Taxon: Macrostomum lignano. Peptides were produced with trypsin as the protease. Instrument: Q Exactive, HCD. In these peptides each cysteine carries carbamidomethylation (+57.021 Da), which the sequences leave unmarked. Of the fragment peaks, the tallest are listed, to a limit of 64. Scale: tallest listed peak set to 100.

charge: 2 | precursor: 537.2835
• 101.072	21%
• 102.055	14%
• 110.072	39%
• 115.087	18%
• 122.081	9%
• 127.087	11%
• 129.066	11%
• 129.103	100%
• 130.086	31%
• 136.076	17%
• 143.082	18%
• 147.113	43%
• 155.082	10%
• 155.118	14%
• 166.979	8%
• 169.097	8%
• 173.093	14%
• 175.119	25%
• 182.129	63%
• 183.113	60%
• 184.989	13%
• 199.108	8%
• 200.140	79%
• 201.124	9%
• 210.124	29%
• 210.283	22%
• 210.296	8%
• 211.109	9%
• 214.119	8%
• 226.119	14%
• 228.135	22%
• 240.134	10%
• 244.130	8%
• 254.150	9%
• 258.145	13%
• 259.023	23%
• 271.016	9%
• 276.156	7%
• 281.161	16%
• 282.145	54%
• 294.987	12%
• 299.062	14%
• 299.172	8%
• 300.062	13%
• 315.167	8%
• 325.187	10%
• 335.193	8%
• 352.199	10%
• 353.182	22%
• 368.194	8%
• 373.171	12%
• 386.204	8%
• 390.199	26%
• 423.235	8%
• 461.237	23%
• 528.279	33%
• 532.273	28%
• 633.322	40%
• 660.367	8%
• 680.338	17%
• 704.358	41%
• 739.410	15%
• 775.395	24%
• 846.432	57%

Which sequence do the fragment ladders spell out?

Precursor: m/z 537.2835; charge: 2+; neutral mass: 1072.552 Da.

y series, C-terminal end first, starting from the mass of water plus a proton (19.018):
y1 147.113: +128.095 = K
y2 276.156: +129.043 = E
y3 390.199: +114.043 = N
y4 461.237: +71.038 = A
y5 532.273: +71.036 = A
y6 633.322: +101.049 = T
y7 704.358: +71.036 = A
y8 775.395: +71.037 = A
y9 846.432: +71.037 = A
From the last y ion up to MH+: 227.13 = a gap that could be A + R, or L/I + N, or Q + V

The b-ion series, read from the N-terminus, with a start of 1.007 (one proton):
b2 228.135: +227.128 = a gap that could be A + R, or L/I + N, or Q + V
b3 299.172: +71.037 = A

Reading, N- to C-terminus: (227.128 Da)AAATAANEK (unresolved stretches are given as masses).

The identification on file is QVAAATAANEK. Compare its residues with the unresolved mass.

The gap of 227.128 is QV, calculated 227.127.
Total: 1072.551 Da calculated, 1072.552 Da from the precursor.

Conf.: confident
Ions assigned:
mz,ion
129.10,y1-H2O
200.14,a2
846.43,y9
282.15,b3-NH3
147.11,y1
704.36,y7
633.32,y6
528.28,parent-H2O++
130.09,y1-NH3
210.12,b2-H2O
532.27,y5
390.20,y3
775.40,y8
461.24,y4
228.14,b2
353.18,b4-NH3
101.07,a1
143.08,internal-AA
115.09,internal-AA-CO
281.16,b3-H2O
102.06,imm(E)
173.09,internal-AT
226.12,internal-AAT-H2O
258.15,y2-H2O
373.17,y3-NH3
155.08,internal-AT-H2O
352.20,b4-H2O
211.11,b2-NH3
244.13,internal-AAT
315.17,internal-AAAT
214.12,internal-AAA
423.24,b5-H2O
299.17,b3
276.16,y2